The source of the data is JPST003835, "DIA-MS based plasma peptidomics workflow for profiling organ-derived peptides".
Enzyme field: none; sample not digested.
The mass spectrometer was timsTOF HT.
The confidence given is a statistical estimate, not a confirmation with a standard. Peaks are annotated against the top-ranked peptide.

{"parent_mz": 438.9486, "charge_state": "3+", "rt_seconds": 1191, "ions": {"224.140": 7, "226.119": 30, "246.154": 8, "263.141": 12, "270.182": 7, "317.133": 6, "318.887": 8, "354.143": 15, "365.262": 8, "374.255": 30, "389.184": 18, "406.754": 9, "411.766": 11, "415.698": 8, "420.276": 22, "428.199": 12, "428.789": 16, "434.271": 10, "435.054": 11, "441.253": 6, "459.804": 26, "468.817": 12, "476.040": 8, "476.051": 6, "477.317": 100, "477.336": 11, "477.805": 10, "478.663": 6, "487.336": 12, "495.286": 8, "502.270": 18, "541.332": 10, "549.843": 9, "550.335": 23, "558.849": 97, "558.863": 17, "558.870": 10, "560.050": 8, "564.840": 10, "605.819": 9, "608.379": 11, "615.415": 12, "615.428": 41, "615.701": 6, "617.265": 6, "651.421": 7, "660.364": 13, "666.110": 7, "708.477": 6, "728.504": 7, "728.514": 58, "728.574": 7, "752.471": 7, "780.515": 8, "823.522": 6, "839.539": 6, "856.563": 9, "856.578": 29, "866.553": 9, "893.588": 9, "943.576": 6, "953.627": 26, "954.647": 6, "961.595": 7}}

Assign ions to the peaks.
- 226.119: int. PQ
- 246.154: y2
- 263.141: int. VY
- 374.255: y3
- 389.184: int. YPQ
- 420.276: y7-NH3^2+
- 428.789: y7^2+
- 441.253: b4-H2O
- 477.317: y8^2+
- 487.336: y4
- 502.270: int. YPQL
- 550.335: y9-NH3^2+
- 558.849: y9^2+
- 608.379: y10^2+
- 615.428: y5
- 708.477: int. PQLKLK
- 728.514: y6
- 839.539: y7-NH3
- 856.578: y7
- 953.627: y8

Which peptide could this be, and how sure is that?
VVYPQLKLKAR
Certainty: 0.99

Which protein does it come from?
Peroxisomal membrane protein 11A (Pex11a, Q9Z211), residues 236 to 246.

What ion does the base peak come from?
m/z 477.317 is y8^2+: the last 8 residues (PQLKLKAR), charge 2+.

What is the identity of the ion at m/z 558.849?
The ion y9^2+ gives the peak at m/z 558.849; it corresponds to the last 9 residues (YPQLKLKAR), charge 2+.

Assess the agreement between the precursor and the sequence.
Using the theoretical m/z of 438.9467, one obtains an error of +4.3 ppm.